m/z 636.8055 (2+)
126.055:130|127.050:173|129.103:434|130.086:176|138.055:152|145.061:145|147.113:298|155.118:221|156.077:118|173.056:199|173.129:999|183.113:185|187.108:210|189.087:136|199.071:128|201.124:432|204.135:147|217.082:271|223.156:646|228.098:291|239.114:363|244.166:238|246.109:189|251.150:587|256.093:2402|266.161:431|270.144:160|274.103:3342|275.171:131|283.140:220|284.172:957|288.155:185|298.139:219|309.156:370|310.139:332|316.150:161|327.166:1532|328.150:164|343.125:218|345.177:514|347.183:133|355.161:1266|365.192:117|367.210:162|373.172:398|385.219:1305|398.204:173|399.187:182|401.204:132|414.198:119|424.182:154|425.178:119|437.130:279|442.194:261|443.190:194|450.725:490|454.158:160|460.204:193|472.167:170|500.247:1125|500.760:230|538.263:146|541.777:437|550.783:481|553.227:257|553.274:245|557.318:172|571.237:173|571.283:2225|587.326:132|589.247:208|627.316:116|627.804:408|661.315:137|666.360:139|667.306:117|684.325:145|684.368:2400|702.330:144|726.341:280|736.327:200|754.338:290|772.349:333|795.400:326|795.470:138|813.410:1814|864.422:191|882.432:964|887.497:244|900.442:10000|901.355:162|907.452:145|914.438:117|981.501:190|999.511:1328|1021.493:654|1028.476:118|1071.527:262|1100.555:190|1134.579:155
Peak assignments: 900.442 y8; 274.103 b3; 256.093 b3-H2O; 684.368 y6; 571.283 y5; 813.410 y7; 999.511 y9; 385.219 y3; 355.161 b4-H2O; 500.247 y4; 173.129 TV-CO internal; 882.432 y8-H2O; 284.172 y2; 345.177 a4; 450.725 y8²⁺; 550.783 y10²⁺; 541.777 y10-H2O²⁺; 129.103 y1-H2O; 201.124 TV internal; 266.161 y2-H2O; 627.804 p-H2O²⁺; 373.172 b4; 239.114 TH internal; 795.400 y7-H2O; 147.113 y1; 217.082 DT internal; 442.194 b5-H2O; 553.274 y5-H2O; 298.139 DTV-H2O internal; 187.108 VS internal; 589.247 b6; 173.056 b2; 460.204 b5; 981.501 y9-H2O; 1100.555 y10; 246.109 a3; 288.155 TVS internal; 183.113 TV-H2O internal; 130.086 y1-NH3; 398.204 y7-H2O²⁺; 571.237 b6-H2O; 367.210 y3-H2O; 316.150 DTV internal; 270.144 TVS-H2O internal; 684.325 b7-H2O; 145.061 a2; 702.330 b7; 666.360 y6-H2O; 189.087 DT-CO internal; 401.204 SEIA internal; 199.071 DT-H2O internal; 425.178 ADTH internal
Best candidate: GDTVSEIADTHK [high, 99%]
Mass error: -2.3 ppm; Intensity explained: 77%; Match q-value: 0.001; Precursor neutral mass: 1271.596 Da; Specificity: one end was not made by the enzyme

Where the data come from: Sample details: organism: Lactiplantibacillus plantarum; strain: PCM 2675; material: extracellular vesicles; medium: MRS agar. The proteins were cleaved with trypsin. Tandem mass spectra were obtained on Q Exactive HF.